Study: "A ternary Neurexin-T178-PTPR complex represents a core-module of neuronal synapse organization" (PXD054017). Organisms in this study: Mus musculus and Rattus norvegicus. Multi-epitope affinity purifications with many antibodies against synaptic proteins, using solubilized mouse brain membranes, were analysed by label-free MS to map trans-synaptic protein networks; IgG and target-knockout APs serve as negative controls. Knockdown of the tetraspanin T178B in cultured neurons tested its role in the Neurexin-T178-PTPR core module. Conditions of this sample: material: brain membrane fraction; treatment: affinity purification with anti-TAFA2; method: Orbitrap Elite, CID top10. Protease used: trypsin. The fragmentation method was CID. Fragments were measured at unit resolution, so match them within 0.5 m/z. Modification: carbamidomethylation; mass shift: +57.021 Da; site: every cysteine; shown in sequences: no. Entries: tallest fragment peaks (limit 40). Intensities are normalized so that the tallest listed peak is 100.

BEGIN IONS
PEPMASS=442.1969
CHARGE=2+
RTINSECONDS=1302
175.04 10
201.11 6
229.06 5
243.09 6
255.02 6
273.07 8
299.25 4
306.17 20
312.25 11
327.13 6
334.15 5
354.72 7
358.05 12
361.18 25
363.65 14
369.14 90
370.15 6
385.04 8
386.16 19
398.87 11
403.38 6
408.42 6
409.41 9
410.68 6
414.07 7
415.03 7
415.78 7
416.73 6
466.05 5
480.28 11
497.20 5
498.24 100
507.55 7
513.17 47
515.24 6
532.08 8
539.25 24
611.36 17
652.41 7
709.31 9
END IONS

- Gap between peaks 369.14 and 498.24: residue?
  A gap of 129.10 fits glutamate (E), residue mass 129.04.

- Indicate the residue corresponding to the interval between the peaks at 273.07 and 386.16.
  The peaks are 113.09 apart, matching leucine or isoleucine (L/I) with residue mass 113.08.

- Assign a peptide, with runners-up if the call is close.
  [Formyl]-EDLEGHR
Confidence: very likely, 85%
Close rivals: -

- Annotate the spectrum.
  175.04 → y1 +R
312.25 → y2 +H
369.14 → y3 +G
498.24 → y4 +E
611.36 → y5 +L
306.17 → y5(2+)
363.65 → y6(2+) +D
273.07 → b2 +[Formyl]-ED
386.16 → b3 +L
515.24 → b4 +E
709.31 → b6 +GH
480.28 → y4-H2O
255.02 → b2-H2O
497.20 → b4-H2O
358.05 → a3
370.15 → y3 M+1

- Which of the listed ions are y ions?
  y1, y2, y3, y4, y5 and y6.